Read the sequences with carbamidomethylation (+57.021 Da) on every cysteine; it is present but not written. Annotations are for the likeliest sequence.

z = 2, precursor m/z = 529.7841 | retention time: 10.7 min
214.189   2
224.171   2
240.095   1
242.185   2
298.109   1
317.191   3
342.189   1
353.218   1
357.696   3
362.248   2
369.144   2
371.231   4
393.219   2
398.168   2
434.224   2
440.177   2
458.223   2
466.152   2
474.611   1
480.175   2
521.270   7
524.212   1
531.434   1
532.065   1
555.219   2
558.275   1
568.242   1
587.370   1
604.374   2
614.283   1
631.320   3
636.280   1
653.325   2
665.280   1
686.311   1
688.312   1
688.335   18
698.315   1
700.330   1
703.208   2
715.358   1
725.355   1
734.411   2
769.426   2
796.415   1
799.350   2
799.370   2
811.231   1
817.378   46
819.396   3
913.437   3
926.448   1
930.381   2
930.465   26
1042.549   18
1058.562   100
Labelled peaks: a2 214.189 | b2 242.185 | y3 317.191 | b3-H2O 353.218 | b3 371.231 | parent-NH3++ 521.270 | y6-NH3 614.283 | y6 631.320 | y7 688.335 | b7-NH3 725.355 | y8-H2O 799.370 | y8 817.378 | y9-NH3 913.437 | y9 930.465 | parent 1058.562
ID: KIEGGQEAAR
Confidence: 99%
Mods: none
Calculated mass: 1057.5516 Da
Bonds covered: 5 of 9
From protein: GTP pyrophosphokinase rsh (spoT, A0A0H3C9W6)
Protein positions: 582-591
Species: Caulobacter vibrioides
Measured neutral mass: 1057.554 Da

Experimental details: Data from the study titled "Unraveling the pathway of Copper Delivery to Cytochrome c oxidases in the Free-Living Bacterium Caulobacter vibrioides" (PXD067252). This sample is of Caulobacter vibrioides NA1000 origin. Experimental condition: strain: NA1000; material: whole cells. Proteins were subjected to digestion with trypsin. Instrument | timsTOF Pro.